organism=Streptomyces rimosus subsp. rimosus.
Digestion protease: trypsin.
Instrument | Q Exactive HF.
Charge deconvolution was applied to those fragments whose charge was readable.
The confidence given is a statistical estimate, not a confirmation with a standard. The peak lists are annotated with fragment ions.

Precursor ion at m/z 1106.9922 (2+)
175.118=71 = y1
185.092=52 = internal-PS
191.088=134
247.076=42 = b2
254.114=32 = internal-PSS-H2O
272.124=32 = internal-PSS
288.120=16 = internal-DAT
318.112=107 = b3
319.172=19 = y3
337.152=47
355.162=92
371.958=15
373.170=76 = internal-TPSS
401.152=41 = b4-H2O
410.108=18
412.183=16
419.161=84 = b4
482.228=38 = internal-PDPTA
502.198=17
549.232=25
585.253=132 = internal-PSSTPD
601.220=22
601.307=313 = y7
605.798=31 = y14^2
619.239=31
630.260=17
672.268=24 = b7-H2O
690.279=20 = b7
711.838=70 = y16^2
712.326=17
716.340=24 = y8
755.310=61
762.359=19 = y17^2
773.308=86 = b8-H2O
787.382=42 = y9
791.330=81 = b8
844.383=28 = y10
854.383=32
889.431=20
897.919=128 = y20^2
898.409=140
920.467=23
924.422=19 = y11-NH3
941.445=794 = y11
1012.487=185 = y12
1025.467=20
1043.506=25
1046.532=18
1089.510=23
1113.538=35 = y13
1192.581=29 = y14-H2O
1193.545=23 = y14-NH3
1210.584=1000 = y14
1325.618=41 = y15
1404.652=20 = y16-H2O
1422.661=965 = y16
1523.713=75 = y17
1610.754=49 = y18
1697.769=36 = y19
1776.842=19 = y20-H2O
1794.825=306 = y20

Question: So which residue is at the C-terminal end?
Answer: Arginine, R.

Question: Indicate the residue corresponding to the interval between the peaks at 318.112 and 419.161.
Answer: The residue mass of threonine (T) is 101.048, which matches the gap of 101.049.

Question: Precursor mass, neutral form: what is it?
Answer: First m/z − 1.00728, then × 2: 2211.970 Da.

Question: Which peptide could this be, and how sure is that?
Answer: MDATPSSTPDPTAPGADGGPAGSR
Posterior probability: 0.99

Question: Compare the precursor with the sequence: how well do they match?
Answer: Error in ppm: -0.2 (calculated m/z 1106.9924).